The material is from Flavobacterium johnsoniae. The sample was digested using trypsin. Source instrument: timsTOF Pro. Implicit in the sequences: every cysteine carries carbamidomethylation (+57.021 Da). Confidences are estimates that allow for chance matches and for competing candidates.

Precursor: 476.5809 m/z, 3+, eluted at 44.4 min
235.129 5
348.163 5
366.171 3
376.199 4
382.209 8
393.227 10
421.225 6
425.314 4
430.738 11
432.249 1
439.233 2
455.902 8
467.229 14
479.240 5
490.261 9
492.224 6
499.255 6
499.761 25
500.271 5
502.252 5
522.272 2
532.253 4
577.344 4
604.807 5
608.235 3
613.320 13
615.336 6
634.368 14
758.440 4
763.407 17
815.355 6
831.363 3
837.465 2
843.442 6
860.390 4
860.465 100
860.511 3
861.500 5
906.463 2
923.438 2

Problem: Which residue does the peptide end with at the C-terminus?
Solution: It is arginine (R).

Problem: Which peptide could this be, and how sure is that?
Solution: TTDIHPEGAIFAR
Confidence in the match: almost certain
Runners-up: none

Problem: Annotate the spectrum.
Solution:
ion	m/z
y3-NH3	376.199
y7++	382.209
y3	393.227
y8++	430.738
y9-H2O++	490.261
y9++	499.255
y5	577.344
y11-NH3++	604.807
y11++	613.320
y6	634.368
y7	763.407
y8-NH3	843.442
y8	860.465

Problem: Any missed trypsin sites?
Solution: No.